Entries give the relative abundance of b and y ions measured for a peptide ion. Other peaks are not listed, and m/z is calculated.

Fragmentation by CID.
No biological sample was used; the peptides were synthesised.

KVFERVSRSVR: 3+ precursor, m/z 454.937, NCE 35
    617.854/100 y10++
    568.320/82 y9++
    430.265/76 y7++
    594.846/32 b10++
    604.353/25 y5+
    175.119/22 y1+
    361.219/19 y3+
    352.214/18 y6++
    545.312/16 b9++
    501.796/15 b8++
    504.282/14 b4+
    494.786/8 y8++
    302.680/7 y5++
    228.171/5 b2+
    423.745/5 b7++
    274.187/4 y2+
    517.320/4 y4+
    660.383/3 b5+
    330.695/3 b5++
    259.164/3 y4++
    703.421/3 y6+
    375.239/2 b3+
    759.451/2 b6+
    846.483/2 b7+
    380.229/1 b6++
    859.522/1 y7+
    188.123/1 b3++
    1188.685/1 b10+
    181.113/1 y3++
    1002.584/1 b8+
    1089.616/1 b9+

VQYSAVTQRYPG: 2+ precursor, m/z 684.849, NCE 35
    1196.606/100 b10+
    598.807/63 b10++
    721.363/39 y6+
    517.275/35 b9++
    1141.564/26 y10+
    1033.542/23 b9+
    820.431/21 y7+
    648.335/19 b6+
    492.257/18 y4+
    647.333/17 b11++
    549.267/15 b5+
    620.315/14 y5+
    978.500/14 y9+
    336.155/11 y3+
    891.468/9 y8+
    877.441/8 b8+
    228.134/8 b2+
    571.285/7 y10++
    391.198/5 b3+
    749.383/4 b7+
    478.230/4 b4+
    635.315/2 y11++
    489.754/1 y9++
    361.185/1 y6++
    446.238/1 y8++

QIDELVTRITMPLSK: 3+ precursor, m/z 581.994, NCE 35
    751.916/100 y13++
    573.339/85 y10++
    629.881/52 y11++
    523.805/41 y9++
    676.370/36 y6+
    650.850/34 b11++
    789.454/22 y7+
    694.403/18 y12++
    698.372/14 b6+
    473.281/13 y8++
    444.282/13 y4+
    534.806/8 b9++
    808.458/7 y14++
    478.264/7 b8++
    799.420/5 b7+
    799.435/5 b14++
    288.165/4 y5++
    242.150/4 b2+
    699.376/3 b12++
    357.177/3 b3+
    395.231/3 y7++
    599.304/3 b5+
    486.219/3 b4+
    234.145/2 y2+
    347.229/1 y3+
    945.555/1 y8+
    338.689/1 y6++
    955.521/1 b8+
    1169.652/1 b10+
    1046.603/1 y9+

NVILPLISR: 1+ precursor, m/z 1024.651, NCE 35
    585.372/100 y5+
    327.203/55 b3+
    698.456/46 y6+
    650.424/41 b6+
    537.340/40 b5+
    763.508/29 b7+
    440.287/28 b4+
    811.540/26 y7+
    910.608/25 y8+
    375.235/11 y3+
    850.540/9 b8+
    488.319/5 y4+